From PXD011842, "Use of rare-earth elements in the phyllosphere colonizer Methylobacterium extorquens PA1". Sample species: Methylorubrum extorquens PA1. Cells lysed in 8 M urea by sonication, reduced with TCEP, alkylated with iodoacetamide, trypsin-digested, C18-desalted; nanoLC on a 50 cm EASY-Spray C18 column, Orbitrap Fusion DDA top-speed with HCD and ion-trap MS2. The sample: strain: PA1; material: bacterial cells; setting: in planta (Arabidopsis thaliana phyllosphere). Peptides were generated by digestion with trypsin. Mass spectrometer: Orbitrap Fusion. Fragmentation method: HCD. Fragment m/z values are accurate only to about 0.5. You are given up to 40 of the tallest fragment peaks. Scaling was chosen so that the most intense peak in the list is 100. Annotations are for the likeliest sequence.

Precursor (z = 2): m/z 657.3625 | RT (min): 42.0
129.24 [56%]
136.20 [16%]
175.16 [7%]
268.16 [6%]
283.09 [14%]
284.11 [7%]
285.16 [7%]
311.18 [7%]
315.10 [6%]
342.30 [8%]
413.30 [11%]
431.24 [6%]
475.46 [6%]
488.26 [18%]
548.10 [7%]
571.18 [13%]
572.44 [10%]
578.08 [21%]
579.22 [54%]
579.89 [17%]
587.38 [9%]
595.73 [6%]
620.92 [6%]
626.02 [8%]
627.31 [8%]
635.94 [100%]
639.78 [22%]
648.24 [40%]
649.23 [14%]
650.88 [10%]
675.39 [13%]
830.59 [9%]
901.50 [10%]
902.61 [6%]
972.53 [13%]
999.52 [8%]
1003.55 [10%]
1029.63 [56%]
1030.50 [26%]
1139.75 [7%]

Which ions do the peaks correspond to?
{"129.24": "a(1)+ or y(1)-H2O+", "268.16": "b(2)-NH3+", "342.30": "b(3)+", "413.30": "b(4)+", "488.26": "y(5)+", "579.22": "y(12)++", "587.38": "y(6)+", "648.24": "precursor-H2O++", "830.59": "y(8)+", "901.50": "y(9)+", "902.61": "y(9)+ isotope", "972.53": "y(10)+", "1029.63": "y(11)+", "1030.50": "y(11)+ isotope"}

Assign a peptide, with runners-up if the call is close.
(carb)-IKGAANEVAGNVK (prob. 85%) or something else (prob. 15%)

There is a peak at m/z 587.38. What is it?
The peak at m/z 587.38 comes from y(6)+, that is, the last 6 residues (VAGNVK), charge 1+.